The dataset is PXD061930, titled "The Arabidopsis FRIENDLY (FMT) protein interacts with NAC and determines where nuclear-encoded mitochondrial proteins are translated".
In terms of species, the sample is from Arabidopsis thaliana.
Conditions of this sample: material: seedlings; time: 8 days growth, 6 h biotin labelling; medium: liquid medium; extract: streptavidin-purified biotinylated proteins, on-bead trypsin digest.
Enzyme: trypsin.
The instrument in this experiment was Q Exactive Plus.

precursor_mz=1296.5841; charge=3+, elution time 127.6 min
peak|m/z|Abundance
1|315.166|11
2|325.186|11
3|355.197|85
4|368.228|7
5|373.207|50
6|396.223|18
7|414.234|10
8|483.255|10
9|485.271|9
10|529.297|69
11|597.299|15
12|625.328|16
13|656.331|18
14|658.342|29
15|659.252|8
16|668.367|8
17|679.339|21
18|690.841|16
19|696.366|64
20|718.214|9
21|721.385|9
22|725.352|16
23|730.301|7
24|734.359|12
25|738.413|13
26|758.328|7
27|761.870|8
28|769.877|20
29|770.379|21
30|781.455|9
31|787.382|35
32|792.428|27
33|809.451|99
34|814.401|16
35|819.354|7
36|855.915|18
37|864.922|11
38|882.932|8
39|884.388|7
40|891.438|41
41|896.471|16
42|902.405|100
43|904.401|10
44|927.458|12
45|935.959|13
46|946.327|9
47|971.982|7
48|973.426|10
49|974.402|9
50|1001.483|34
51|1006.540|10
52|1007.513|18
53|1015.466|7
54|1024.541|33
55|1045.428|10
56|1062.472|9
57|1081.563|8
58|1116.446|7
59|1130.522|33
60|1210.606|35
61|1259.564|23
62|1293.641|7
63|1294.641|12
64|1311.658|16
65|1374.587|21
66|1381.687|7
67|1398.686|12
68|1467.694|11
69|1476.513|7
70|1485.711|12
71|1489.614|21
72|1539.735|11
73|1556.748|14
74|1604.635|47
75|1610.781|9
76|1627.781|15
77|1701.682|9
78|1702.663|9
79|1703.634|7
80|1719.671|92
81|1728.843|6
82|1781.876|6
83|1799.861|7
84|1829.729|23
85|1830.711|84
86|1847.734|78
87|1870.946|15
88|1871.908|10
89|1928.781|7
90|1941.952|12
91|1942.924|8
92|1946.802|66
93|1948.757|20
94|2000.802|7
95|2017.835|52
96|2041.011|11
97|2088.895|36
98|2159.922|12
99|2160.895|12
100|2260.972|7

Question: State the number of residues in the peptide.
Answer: The peptide is 38 residues long.

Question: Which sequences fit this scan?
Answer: APNLSNVISQGETSSAATAAAVQDDDDEEVDEEGVEPK (99%)

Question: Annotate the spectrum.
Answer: 315.166 -> internal-NLS; 325.186 -> internal-PNL; 355.197 -> y3-18; 368.228 -> a4; 373.207 -> y3; 396.223 -> b4; 414.234 -> internal-LSNV; 483.255 -> b5; 529.297 -> y5; 597.299 -> b6; 625.328 -> internal-PNLSNV; 658.342 -> y6; 679.339 -> b7-17; 696.366 -> b7; 781.455 -> a8; 787.382 -> y7; 792.428 -> b8-17; 809.451 -> b8; 884.388 -> y8-18; 896.471 -> b9; 902.405 -> y8; 1001.483 -> y9; 1006.540 -> b10-18; 1007.513 -> b10-17; 1024.541 -> b10; 1081.563 -> b11; 1130.522 -> y10; 1210.606 -> b12; 1259.564 -> y11; 1293.641 -> b13-18; 1294.641 -> b13-17; 1311.658 -> b13; 1374.587 -> y12; 1398.686 -> b14; 1467.694 -> b15-18; 1485.711 -> b15; 1489.614 -> y13; 1539.735 -> b16-17; 1556.748 -> b16; 1604.635 -> y14; 1610.781 -> b17-17; 1627.781 -> b17; 1701.682 -> y15-18; 1702.663 -> y15-17; 1719.671 -> y15; 1728.843 -> b18; 1781.876 -> b19-18; 1799.861 -> b19; 1829.729 -> y16-18; 1830.711 -> y16-17; 1847.734 -> y16; 1928.781 -> y17-18; 1941.952 -> b21; 1946.802 -> y17; 2000.802 -> y18-17; 2017.835 -> y18; 2041.011 -> b22; 2088.895 -> y19; 2159.922 -> y20; 2260.972 -> y21

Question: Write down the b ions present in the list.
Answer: b4, b5, b6, b7, b8, b9, b10, b11, b12, b13, b14, b15, b16, b17, b18, b19, b21 and b22.